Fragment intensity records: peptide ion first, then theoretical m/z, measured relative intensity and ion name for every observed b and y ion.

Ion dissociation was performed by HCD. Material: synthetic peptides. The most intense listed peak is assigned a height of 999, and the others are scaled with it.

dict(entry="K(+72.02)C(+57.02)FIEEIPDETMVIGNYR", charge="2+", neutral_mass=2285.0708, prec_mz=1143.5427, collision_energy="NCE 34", peaks={175.119: (55, "y1"), 338.182: (28, "y2"), 452.225: (14, "y3"), 509.247: (99, "y4"), 622.331: (82, "y5"), 721.399: (35, "y6"), 852.440: (25, "y7"), 953.487: (70, "y8"), 1082.530: (188, "y9"), 1197.557: (32, "y10"), 1294.610: (999, "y11"), 1333.598: (19, "b10"), 1407.694: (141, "y12"), 1536.736: (111, "y13"), 1665.779: (120, "y14"), 1778.863: (53, "y15"), 1925.931: (30, "y16")})

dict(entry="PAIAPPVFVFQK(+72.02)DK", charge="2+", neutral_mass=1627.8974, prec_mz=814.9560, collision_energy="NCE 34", peaks={147.113: (573, "y1"), 169.097: (904, "b2"), 262.140: (47, "y2"), 282.181: (707, "b3"), 353.218: (205, "b4"), 450.271: (95, "b5"), 462.256: (95, "y3"), 590.314: (145, "y4"), 590.324: (145, "y9++"), 638.850: (540, "y10++"), 737.383: (259, "y5"), 836.451: (141, "y6"), 983.520: (236, "y7"), 1082.588: (77, "y8"), 1179.641: (371, "y9"), 1276.694: (999, "y10"), 1347.731: (154, "y11")})

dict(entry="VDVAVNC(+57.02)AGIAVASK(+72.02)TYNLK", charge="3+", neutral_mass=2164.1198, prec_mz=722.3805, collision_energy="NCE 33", peaks={147.113: (999, "y1"), 215.103: (38, "b2"), 260.197: (88, "y2"), 314.171: (90, "b3"), 374.240: (38, "y3"), 385.208: (77, "b4"), 537.303: (111, "y4"), 638.351: (68, "y5"), 838.467: (44, "y6"), 886.409: (60, "b9"), 925.499: (166, "y7"), 996.536: (186, "y8"), 1095.604: (86, "y9"), 1166.642: (65, "y10")})

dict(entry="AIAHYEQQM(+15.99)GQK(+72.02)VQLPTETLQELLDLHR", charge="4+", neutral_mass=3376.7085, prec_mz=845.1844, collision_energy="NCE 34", peaks={175.119: (999, "y1"), 185.128: (102, "b2"), 256.166: (89, "b3"), 312.178: (123, "y2"), 393.224: (115, "b4"), 540.289: (148, "y4"), 653.373: (135, "y5"), 685.330: (218, "b6"), 737.343: (128, "b12++"), 766.457: (143, "y6"), 782.920: (315, "y13++"), 813.389: (294, "b7"), 839.462: (150, "y14++"), 895.500: (278, "y7"), 941.448: (205, "b8"), 1023.558: (187, "y8"), 1088.483: (159, "b9"), 1136.642: (136, "y9"), 1564.833: (382, "y13")})

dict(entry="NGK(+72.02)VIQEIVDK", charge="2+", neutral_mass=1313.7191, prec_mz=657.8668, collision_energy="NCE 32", peaks={147.113: (138, "y1"), 172.072: (86, "b2"), 262.140: (250, "y2"), 302.171: (13, "y5++"), 361.208: (200, "y3"), 366.200: (13, "y6++"), 372.188: (999, "b3"), 422.742: (2, "y7++"), 471.256: (166, "b4"), 474.292: (126, "y4"), 572.335: (27, "y9++"), 584.340: (28, "b5"), 600.845: (19, "y10++"), 603.335: (87, "y5"), 712.399: (8, "b6"), 731.393: (216, "y6"), 841.441: (10, "b7"), 844.477: (498, "y7"), 943.546: (565, "y8"), 954.525: (24, "b8"), 1143.662: (32, "y9"), 1168.621: (2, "b10"), 1200.683: (13, "y10")})

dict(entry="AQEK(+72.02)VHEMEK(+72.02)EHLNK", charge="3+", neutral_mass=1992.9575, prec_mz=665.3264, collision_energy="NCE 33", peaks={147.113: (598, "y1"), 200.103: (999, "b2"), 261.156: (694, "y2"), 329.146: (175, "b3"), 374.240: (352, "y3"), 420.732: (55, "y6++"), 511.299: (401, "y4"), 529.262: (72, "b4"), 640.341: (189, "y5"), 683.825: (843, "y10++"), 733.359: (419, "y11++"), 833.417: (472, "y12++"), 840.457: (160, "y6"), 897.938: (993, "y13++"), 969.500: (189, "y7"), 1100.541: (631, "y8"), 1229.583: (534, "y9"), 1366.642: (400, "y10"), 1465.710: (89, "y11")})

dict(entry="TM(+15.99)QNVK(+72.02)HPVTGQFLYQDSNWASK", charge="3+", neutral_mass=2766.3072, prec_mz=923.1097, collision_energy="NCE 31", peaks={147.113: (211, "y1"), 234.145: (293, "y2"), 249.090: (531, "b2"), 305.182: (347, "y3"), 377.149: (118, "b3"), 404.185: (13, "y7++"), 464.221: (155, "b7++"), 468.215: (78, "y8++"), 491.192: (105, "b4"), 491.261: (215, "y4"), 549.746: (125, "y9++"), 562.282: (172, "b9++"), 590.260: (205, "b5"), 605.304: (78, "y5"), 612.806: (40, "b10++"), 641.316: (105, "b11++"), 692.336: (437, "y6"), 705.346: (345, "b12++"), 772.362: (22, "y13++"), 778.880: (198, "b13++"), 790.376: (196, "b6"), 807.363: (423, "y7"), 835.422: (49, "b14++"), 872.420: (6, "y15++"), 920.947: (136, "y16++"), 927.435: (188, "b7"), 935.422: (230, "y8"), 980.983: (23, "b16++"), 989.476: (37, "y17++"), 1024.488: (12, "b8"), 1098.485: (999, "y9"), 1123.556: (110, "b9"), 1139.069: (35, "y19++"), 1196.090: (46, "y20++"), 1211.569: (237, "y10"), 1224.604: (6, "b10"), 1358.638: (188, "y11"), 1543.718: (79, "y13"), 1556.753: (30, "b13"), 1644.765: (66, "y14"), 1840.886: (29, "y16"), 1960.959: (6, "b16"), 1977.945: (7, "y17")})

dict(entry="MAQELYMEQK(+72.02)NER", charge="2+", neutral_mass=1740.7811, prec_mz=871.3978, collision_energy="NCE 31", peaks={175.119: (434, "y1"), 203.085: (172, "b2"), 304.162: (66, "y2"), 331.143: (416, "b3"), 418.204: (222, "y3"), 460.186: (399, "b4"), 573.270: (204, "b5"), 618.321: (210, "y4"), 641.808: (15, "y9++"), 736.333: (57, "b6"), 746.379: (322, "y5"), 770.359: (7, "y11++"), 867.374: (25, "b7"), 875.422: (464, "y6"), 996.417: (27, "b8"), 1006.462: (805, "y7"), 1169.526: (999, "y8"), 1282.610: (404, "y9"), 1411.652: (275, "y10"), 1539.711: (35, "y11"), 1610.748: (7, "y12")})

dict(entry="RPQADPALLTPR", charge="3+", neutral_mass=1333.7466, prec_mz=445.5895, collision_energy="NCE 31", peaks={175.119: (343, "y1"), 243.655: (31, "y4++"), 254.161: (109, "b2"), 272.172: (235, "y2"), 284.646: (116, "b5++"), 300.197: (23, "y5++"), 333.172: (324, "b6++"), 368.690: (53, "b7++"), 373.219: (634, "y3"), 384.242: (54, "y7++"), 425.233: (65, "b8++"), 453.257: (46, "b4"), 477.274: (10, "y9++"), 481.775: (73, "b9++"), 486.303: (694, "y4"), 568.284: (947, "b5"), 599.388: (501, "y5"), 665.337: (103, "b6"), 670.425: (71, "y6"), 736.374: (999, "b7"), 767.477: (83, "y7"), 849.458: (281, "b8")})

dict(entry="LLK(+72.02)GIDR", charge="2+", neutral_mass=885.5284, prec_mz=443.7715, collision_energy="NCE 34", peaks={175.119: (360, "y1"), 227.175: (71, "b2"), 290.146: (46, "y2"), 330.687: (104, "y5++"), 387.229: (44, "y6++"), 403.230: (44, "y3"), 427.292: (33, "b3"), 460.251: (727, "y4"), 484.313: (7, "b4"), 660.367: (999, "y5"), 773.452: (308, "y6")})

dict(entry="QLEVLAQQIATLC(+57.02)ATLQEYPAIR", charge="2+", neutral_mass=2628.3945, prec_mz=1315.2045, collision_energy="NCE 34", peaks={175.119: (733, "y1"), 242.150: (577, "b2"), 288.203: (589, "y2"), 371.193: (800, "b3"), 456.293: (717, "y4"), 619.356: (851, "y5"), 654.382: (735, "b6"), 748.399: (261, "y6"), 768.398: (251, "y13++"), 782.441: (279, "b7"), 876.457: (817, "y7"), 910.499: (231, "b8"), 1161.626: (368, "y10"), 1194.633: (434, "y21++"), 1321.657: (828, "y11"), 1434.741: (479, "y12"), 1535.789: (563, "y13"), 1606.826: (999, "y14"), 1719.910: (485, "y15"), 1753.952: (244, "b16")})

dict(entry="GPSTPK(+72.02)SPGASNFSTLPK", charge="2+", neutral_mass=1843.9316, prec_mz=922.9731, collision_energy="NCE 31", peaks={147.113: (145, "y1"), 155.081: (316, "b2"), 242.114: (62, "b3"), 244.166: (558, "y2"), 343.161: (143, "b4"), 357.250: (92, "y3"), 440.214: (10, "b5"), 441.222: (8, "b9++"), 458.297: (21, "y4"), 545.329: (84, "y5"), 559.796: (30, "y11++"), 577.278: (57, "b12++"), 603.312: (96, "y12++"), 640.330: (133, "b6"), 692.398: (33, "y6"), 694.328: (7, "b14++"), 727.362: (207, "b7"), 751.896: (410, "y14++"), 801.394: (13, "b16++"), 802.420: (66, "y15++"), 806.441: (27, "y7"), 824.415: (22, "b8"), 881.436: (56, "b9"), 893.473: (113, "y8"), 952.473: (11, "b10"), 964.510: (9, "y9"), 1021.531: (47, "y10"), 1039.505: (10, "b11"), 1118.584: (999, "y11"), 1153.548: (9, "b12"), 1205.616: (377, "y12"), 1387.649: (5, "b14"), 1405.732: (53, "y13"), 1502.785: (229, "y14"), 1603.833: (30, "y15"), 1690.865: (4, "y16")})

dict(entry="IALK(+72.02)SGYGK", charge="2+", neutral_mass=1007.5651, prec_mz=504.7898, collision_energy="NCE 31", peaks={147.113: (340, "y1"), 185.128: (999, "b2"), 204.134: (145, "y2"), 256.129: (16, "y5++"), 298.213: (84, "b3"), 356.187: (78, "y6++"), 367.198: (121, "y3"), 403.226: (16, "b7++"), 412.729: (453, "y7++"), 424.219: (208, "y4"), 448.248: (110, "y8++"), 498.329: (11, "b4"), 511.251: (884, "y5"), 642.382: (3, "b6"), 711.367: (742, "y6"), 805.445: (17, "b7"), 824.451: (968, "y7"), 862.467: (3, "b8"), 895.488: (836, "y8")})